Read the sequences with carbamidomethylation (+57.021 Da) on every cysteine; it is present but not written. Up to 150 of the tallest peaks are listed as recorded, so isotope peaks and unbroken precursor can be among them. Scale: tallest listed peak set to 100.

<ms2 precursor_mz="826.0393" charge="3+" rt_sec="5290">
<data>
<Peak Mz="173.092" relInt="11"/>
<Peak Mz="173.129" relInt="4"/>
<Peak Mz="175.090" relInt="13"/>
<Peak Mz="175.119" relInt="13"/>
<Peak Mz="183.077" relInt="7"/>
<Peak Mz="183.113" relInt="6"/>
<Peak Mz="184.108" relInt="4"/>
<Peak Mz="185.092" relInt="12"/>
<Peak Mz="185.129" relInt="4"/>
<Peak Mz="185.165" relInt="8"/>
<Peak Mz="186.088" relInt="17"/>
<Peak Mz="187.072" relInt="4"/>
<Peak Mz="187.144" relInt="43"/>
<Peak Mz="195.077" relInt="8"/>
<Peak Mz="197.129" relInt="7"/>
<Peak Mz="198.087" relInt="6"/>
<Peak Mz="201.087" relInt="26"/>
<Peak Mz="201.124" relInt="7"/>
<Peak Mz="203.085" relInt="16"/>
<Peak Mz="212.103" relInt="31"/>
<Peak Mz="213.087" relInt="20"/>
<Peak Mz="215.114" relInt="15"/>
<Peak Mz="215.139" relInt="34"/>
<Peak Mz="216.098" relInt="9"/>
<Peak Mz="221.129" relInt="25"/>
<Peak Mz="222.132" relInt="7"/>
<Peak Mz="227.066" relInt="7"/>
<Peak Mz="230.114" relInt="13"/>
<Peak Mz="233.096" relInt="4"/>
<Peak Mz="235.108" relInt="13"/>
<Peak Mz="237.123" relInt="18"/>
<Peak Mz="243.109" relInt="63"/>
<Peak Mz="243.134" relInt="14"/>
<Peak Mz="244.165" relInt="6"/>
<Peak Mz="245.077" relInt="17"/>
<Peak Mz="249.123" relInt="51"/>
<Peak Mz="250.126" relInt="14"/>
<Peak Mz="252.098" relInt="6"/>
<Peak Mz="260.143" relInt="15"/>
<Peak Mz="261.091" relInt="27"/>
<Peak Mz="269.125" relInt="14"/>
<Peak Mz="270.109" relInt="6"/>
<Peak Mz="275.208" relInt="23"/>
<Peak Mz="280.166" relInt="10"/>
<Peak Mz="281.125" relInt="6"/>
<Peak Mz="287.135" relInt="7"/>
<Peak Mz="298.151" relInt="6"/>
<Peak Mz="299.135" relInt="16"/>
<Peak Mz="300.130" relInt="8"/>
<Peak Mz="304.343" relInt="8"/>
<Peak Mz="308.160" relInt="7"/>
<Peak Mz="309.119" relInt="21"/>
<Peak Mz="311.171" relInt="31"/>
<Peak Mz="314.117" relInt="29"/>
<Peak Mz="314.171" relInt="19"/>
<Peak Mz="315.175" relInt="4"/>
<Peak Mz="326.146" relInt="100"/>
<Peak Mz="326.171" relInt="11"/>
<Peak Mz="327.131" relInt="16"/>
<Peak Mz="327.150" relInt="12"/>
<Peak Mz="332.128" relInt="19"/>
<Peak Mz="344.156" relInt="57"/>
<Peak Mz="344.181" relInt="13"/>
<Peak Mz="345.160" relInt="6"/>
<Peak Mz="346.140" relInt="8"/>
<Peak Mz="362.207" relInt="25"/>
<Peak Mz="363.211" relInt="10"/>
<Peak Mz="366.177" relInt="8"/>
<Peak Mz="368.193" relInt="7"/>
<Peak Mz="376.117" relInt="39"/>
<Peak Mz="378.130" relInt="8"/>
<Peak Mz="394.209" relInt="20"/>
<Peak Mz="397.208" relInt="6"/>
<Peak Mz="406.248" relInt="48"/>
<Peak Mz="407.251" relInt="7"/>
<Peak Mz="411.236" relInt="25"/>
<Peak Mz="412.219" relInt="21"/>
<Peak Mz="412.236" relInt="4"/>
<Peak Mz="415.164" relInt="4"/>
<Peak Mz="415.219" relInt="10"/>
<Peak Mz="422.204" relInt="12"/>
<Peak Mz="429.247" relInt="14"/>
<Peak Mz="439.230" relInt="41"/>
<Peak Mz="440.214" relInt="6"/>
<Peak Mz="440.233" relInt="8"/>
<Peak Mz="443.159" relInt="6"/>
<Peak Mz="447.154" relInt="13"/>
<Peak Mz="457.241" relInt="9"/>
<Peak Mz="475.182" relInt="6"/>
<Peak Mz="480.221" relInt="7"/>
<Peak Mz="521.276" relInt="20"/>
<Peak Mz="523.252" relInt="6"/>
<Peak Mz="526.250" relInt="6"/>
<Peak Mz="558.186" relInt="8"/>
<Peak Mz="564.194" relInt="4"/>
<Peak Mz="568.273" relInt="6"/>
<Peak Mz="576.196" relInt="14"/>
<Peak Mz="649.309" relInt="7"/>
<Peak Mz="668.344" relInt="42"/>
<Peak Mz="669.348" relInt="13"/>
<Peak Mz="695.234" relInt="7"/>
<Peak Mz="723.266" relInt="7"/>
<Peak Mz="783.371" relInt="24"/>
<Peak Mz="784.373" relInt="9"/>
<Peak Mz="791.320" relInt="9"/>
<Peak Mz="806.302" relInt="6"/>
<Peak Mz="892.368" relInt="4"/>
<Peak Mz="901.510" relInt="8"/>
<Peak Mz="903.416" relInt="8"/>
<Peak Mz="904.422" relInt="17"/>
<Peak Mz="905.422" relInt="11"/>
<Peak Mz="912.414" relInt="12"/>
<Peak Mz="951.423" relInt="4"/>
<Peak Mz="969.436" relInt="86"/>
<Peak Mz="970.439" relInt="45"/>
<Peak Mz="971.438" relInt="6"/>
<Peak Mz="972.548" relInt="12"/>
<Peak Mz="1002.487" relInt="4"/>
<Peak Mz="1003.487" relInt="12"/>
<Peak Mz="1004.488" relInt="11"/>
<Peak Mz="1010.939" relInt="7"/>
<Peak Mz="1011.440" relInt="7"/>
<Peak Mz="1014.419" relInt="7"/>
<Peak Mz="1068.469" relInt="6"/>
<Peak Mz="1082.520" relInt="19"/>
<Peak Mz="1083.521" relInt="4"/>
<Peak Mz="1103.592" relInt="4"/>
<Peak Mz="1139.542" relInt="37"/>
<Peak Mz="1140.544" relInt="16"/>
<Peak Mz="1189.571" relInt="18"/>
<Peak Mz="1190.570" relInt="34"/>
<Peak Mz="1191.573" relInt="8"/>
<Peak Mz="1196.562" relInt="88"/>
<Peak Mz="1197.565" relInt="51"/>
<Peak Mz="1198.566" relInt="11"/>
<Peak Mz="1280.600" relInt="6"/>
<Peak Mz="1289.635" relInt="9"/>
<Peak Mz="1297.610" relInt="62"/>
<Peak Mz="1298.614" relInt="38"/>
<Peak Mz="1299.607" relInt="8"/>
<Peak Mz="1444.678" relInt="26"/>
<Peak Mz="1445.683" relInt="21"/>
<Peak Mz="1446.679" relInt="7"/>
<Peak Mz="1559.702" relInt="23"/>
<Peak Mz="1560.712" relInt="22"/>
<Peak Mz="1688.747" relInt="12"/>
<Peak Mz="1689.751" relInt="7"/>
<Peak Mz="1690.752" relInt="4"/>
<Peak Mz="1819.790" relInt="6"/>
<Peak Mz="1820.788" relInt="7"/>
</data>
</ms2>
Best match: GGQTIEAMEDFTGGLGEDFDMKK
Chance of being right: 99%
PTMs: none; Calculated mass: 2475.0934 Da; Mass error: +1.1 ppm; Precursor neutral mass: 2475.096 Da
Labelled peaks:
173.092 → EA-CO internal
175.090 → AM-CO internal
183.077 → EA-H2O internal
186.088 → GQ internal
187.072 → GE internal
187.144 → TI-CO internal
197.129 → TI-H2O internal
198.087 → TGG-H2O internal
201.087 → EA internal
203.085 → AM internal
212.103 → QT-H2O internal
215.114 → a3
215.139 → TI internal
216.098 → TGG internal
221.129 → FT-CO internal
222.132 → FT-CO internal 13C
227.066 → ED-H2O internal
230.114 → QT internal
233.096 → ME-CO internal
243.109 → b3
243.134 → IE internal
245.077 → ED internal
249.123 → FT internal
250.126 → FT internal 13C
260.143 → MK internal
261.091 → ME internal
269.125 → GQT-H2O internal
275.208 → y2
287.135 → GQT internal
314.117 → EAM-H2O internal
314.171 → IEA internal
315.175 → IEA internal 13C
326.146 → b4-H2O
326.171 → TIE-H2O internal
327.131 → b4-NH3
327.150 → b4-H2O 13C
332.128 → EAM internal
344.156 → b4
344.181 → TIE internal
345.160 → b4 13C
376.117 → MED internal
378.130 → DFD internal
406.248 → y3
407.251 → y3 13C
415.219 → TIEA internal
429.247 → a5
439.230 → b5-H2O
440.214 → b5-NH3
440.233 → b5-H2O 13C
447.154 → AMED internal
457.241 → b5
521.276 → y4
568.273 → b6-H2O
649.309 → y12²⁺
668.344 → y5
669.348 → y5 13C
783.371 → y6
784.373 → y6 13C
912.414 → y7
951.423 → y8-H2O
969.436 → y8
970.439 → y8 13C
971.438 → y8 13C2
1014.419 → b10-H2O
1082.520 → y9
1083.521 → y9 13C
1139.542 → y10
1140.544 → y10 13C
1196.562 → y11
1197.565 → y11 13C
1198.566 → y11 13C2
1297.610 → y12
1298.614 → y12 13C
1299.607 → y12 13C2
1444.678 → y13
1445.683 → y13 13C
1446.679 → y13 13C2
1559.702 → y14
1560.712 → y14 13C
1688.747 → y15
1689.751 → y15 13C
1690.752 → y15 13C2
1819.790 → y16
1820.788 → y16 13C

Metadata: Enzyme used for proteolysis: trypsin. Recorded on Q Exactive.